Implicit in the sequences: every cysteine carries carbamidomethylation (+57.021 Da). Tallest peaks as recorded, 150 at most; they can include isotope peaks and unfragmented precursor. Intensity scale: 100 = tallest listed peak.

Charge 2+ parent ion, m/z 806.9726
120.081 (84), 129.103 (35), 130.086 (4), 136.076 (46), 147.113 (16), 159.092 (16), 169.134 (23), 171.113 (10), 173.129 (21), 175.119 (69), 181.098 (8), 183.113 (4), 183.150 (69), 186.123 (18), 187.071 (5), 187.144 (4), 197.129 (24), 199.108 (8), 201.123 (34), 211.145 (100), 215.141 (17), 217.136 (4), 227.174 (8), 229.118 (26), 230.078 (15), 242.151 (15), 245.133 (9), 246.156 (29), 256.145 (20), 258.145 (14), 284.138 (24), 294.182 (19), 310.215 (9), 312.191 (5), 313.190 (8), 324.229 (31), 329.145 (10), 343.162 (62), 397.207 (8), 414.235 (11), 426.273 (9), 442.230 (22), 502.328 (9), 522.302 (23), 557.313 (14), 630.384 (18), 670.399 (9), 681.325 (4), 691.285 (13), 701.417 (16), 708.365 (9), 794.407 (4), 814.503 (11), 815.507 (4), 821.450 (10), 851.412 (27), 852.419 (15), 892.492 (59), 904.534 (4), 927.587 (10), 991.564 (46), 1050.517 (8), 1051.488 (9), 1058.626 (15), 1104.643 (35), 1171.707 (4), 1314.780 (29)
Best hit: LDNVLMILAGALLEK 99%
Formula: C73H129N17O21S
Calculated monoisotopic mass: 1611.9270 Da
Order not shown by the fragments: L1-D2, G10-A11, L12-E14
Marked peaks: y1-H2O (129.10); y1-NH3 (130.09); y1 (147.11); a2 (201.12); b2 (229.12); y2-H2O (258.15); b3 (343.16); a4 (414.24); b4 (442.23); y4 (502.33); y6 (630.38); y7 (701.42); y8 (814.50); y8 isotope (815.51); y9 (927.59); y10 (1058.63); y11 (1171.71)

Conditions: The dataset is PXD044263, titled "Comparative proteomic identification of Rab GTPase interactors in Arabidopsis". Sample: Arabidopsis thaliana. The digesting enzyme was trypsin. Spectra from Q Exactive.